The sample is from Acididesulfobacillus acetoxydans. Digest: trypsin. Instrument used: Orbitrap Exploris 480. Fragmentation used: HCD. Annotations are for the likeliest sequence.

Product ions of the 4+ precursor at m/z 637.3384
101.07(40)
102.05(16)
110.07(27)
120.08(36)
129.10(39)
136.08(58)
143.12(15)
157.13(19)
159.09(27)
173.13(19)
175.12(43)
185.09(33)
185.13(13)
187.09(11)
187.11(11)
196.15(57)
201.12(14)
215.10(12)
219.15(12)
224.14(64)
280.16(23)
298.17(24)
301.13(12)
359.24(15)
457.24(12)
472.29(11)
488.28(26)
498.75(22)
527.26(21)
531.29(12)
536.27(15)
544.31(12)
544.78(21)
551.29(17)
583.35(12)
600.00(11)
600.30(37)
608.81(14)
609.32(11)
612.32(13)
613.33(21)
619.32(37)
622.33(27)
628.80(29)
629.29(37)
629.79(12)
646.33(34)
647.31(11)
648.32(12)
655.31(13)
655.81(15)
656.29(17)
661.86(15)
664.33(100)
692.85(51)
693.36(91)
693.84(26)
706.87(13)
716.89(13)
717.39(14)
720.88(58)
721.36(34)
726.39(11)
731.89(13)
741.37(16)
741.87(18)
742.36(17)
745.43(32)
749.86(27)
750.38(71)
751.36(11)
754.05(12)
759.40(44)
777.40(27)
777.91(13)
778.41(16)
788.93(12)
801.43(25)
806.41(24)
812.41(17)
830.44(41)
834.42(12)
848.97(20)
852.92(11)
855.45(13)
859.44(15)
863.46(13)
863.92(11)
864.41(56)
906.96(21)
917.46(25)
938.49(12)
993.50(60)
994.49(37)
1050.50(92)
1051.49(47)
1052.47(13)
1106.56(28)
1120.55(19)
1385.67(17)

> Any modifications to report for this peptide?
Modifications to report: none.

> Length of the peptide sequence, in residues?
The peptide has 23 residues.

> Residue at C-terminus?
That is arginine (R).

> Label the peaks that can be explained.
y(1) (175.12), y(4) (531.29), y(6) (759.40), y(7) (830.44), y(8) (993.50), y(9) (1106.56), b(5) (613.33), b(7) (741.37), b(8) (812.41), b(9)++ (457.24), b(11)++ (536.27), b(12)++ (600.30), b(13)++ (664.33), b(14)++ (720.88), b(15)++ (777.40), y(5)-NH3 (629.29), y(6)-NH3 (742.36), y(15)-NH3++ (859.44), b(10)-H2O++ (498.75), b(11)-H2O++ (527.26), b(13)-H2O++ (655.31), b(13)-NH3++ (655.81), imm. Q (101.07), imm. E (102.05), imm. H (110.07), imm. F (120.08), imm. Y (136.08)

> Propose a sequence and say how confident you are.
HRTAFAGATTGQQLLYALDEQVR (confidence 99%)